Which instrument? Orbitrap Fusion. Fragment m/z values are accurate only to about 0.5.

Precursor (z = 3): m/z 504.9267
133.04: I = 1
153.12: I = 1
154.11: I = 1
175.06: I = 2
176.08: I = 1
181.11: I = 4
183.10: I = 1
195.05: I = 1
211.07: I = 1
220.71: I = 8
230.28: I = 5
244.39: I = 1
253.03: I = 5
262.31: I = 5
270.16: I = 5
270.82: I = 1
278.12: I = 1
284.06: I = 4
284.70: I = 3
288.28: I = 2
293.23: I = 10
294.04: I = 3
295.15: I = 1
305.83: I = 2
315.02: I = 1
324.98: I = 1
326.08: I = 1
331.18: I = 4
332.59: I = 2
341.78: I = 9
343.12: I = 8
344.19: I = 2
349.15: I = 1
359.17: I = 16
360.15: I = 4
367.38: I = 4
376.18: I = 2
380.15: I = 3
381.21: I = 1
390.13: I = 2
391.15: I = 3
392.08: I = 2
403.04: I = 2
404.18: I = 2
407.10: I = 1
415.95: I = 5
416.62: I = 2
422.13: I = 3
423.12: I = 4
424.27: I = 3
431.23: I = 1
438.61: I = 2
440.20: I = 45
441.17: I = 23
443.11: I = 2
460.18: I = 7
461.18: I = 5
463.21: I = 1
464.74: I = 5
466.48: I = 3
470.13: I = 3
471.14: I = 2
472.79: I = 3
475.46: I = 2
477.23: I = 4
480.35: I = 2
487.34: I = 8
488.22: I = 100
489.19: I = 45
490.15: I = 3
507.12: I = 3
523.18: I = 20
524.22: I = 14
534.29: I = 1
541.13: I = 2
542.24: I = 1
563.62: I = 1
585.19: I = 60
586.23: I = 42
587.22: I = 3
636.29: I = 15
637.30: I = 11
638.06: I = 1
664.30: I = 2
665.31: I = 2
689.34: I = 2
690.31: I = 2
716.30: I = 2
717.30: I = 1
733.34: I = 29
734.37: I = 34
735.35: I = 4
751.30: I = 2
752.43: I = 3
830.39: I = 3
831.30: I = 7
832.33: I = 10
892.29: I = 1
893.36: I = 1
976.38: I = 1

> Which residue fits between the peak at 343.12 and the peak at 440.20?
Subtraction gives 97.08, which matches the residue mass of proline (P) (97.05).

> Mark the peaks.
y1 +R	175.06
y3 +PA	343.12
y4 +P	440.20
y6 +LT[+79.9663]	734.37
y7 +P	831.30
b1 +[+229.1629]-E	359.17
b2 +E	488.22
b3^2 +P	293.23
b4^2 +P	341.78
y5-H3PO4	523.18
y6-H3PO4	636.29
y7-H3PO4	733.34
y8-H3PO4	830.39
a1	331.18
a2	460.18
b3 or b9-H3PO4^2	585.19
b1+i	360.15
b2+i	489.19
y6+i	735.35

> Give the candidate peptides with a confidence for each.
#1 [+229.1629]-EEPPPLT[+79.9663]PPAR (0.99)